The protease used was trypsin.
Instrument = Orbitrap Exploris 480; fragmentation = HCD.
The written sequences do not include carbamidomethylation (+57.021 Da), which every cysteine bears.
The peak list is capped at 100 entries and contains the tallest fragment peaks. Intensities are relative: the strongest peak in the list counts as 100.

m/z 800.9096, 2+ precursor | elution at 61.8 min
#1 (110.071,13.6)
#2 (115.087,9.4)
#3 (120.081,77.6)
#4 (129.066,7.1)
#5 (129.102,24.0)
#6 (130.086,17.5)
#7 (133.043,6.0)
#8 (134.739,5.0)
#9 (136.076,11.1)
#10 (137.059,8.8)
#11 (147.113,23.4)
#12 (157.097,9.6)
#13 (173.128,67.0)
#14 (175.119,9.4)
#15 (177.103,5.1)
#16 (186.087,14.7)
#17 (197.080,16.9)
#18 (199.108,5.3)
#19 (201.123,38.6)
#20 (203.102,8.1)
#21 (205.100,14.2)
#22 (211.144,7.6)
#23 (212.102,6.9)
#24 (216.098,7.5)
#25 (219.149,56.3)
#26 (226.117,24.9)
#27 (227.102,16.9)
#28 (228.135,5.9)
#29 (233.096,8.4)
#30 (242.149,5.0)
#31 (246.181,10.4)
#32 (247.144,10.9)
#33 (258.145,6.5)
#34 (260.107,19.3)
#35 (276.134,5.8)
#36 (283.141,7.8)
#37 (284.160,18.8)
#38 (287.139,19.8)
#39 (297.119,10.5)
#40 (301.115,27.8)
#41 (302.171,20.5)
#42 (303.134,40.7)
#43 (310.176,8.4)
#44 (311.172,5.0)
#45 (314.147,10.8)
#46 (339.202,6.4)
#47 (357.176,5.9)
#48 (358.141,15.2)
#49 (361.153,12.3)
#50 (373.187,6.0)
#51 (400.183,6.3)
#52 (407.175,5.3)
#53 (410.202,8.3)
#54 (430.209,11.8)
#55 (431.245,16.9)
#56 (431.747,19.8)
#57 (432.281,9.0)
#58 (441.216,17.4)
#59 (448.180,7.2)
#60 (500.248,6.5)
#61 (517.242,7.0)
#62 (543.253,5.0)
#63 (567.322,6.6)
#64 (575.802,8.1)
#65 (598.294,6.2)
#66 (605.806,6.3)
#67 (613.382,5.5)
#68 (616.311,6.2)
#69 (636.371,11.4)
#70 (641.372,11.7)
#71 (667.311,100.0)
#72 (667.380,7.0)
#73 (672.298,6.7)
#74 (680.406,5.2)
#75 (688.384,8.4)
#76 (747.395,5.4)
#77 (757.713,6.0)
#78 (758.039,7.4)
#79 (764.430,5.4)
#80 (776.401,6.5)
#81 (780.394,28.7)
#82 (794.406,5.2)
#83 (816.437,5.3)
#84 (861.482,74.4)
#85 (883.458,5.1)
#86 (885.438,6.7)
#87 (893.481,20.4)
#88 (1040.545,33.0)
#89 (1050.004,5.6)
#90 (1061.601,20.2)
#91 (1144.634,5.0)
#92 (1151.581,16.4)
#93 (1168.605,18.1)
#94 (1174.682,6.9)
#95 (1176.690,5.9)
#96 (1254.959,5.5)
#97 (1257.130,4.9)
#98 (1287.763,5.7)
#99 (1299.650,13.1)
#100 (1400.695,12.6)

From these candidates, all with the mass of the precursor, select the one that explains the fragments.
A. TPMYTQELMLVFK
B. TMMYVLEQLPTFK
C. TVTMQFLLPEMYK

Pick C, TVTMQFLLPEMYK. b and y ion matches: 2 for A, 2 for B and 12 for C.

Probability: 0.99
Explained peaks:
ion	m/z
immonium F	120.08
y1-H2O	129.10
y1-NH3	130.09
immonium Y	136.08
y1	147.11
a2	173.13
b2	201.12
b3-H2O	284.16
b3	302.17
y2	310.18
int PEM	358.14
int TMQ	361.15
int MQF	407.18
y3	441.22
b5-H2O	543.25
y9-H2O 2+	575.80
y5	667.31
y6	780.39
y7	893.48
y8	1040.55
y9-NH3	1151.58
y9	1168.61
y10	1299.65
y11	1400.70